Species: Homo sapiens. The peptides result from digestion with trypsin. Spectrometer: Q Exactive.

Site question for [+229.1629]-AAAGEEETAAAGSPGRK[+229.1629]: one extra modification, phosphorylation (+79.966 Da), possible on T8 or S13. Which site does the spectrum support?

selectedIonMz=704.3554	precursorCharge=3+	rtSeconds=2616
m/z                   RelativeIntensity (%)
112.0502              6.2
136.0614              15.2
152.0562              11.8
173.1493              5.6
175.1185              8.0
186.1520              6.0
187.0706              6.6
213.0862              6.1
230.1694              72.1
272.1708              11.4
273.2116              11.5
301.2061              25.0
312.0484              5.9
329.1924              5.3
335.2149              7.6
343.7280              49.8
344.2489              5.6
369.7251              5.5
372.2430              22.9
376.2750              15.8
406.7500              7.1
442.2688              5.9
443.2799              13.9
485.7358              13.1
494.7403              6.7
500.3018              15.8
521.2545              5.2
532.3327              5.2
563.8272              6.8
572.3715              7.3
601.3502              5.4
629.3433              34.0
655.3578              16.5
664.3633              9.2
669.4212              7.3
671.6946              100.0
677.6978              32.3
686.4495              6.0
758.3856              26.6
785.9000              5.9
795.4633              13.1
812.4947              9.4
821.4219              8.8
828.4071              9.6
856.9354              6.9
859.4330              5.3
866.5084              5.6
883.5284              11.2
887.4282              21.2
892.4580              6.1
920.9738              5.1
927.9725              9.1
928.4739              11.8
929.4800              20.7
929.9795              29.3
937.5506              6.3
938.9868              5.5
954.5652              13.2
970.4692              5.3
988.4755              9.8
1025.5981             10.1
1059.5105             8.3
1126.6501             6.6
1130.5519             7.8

Ion(s) b8 at 988.4755, b9 at 1059.5105 and b10 at 1130.5519: match for S13, no match for T8. S13 is the modified position, so the peptide reads [+229.1629]-AAAGEEETAAAGS[+79.9663]PGRK[+229.1629].

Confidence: 99%
Fragment assignments: int. GE (187.0706), whole tag (230.1694), a1 (273.2116), b1 (301.2061), y4-NH3++ (335.2149), y4++ (343.7280), a2 (344.2489), b2 (372.2430), y1 (376.2750), y6-H3PO4++ (406.7500), y7-H3PO4++ (442.2688), b3 (443.2799), b4 (500.3018), y10-H3PO4++ (563.8272), y3-NH3 (572.3715), a5 (601.3502), b5 (629.3433), y4-NH3 (669.4212), precursor-H3PO4+++ (671.6946), y4 (686.4495), b6 (758.3856), y14-H3PO4++ (785.9000), y6-H3PO4 (812.4947), y15-H3PO4++ (821.4219), y16-H3PO4++ (856.9354), a7 (859.4330), y7-H3PO4 (883.5284), b7 (887.4282), y6-H2O (892.4580), y8-H3PO4 (954.5652), b8-H2O (970.4692), b8 (988.4755), y9-H3PO4 (1025.5981), b9 (1059.5105), y10-H3PO4 (1126.6501), b10 (1130.5519)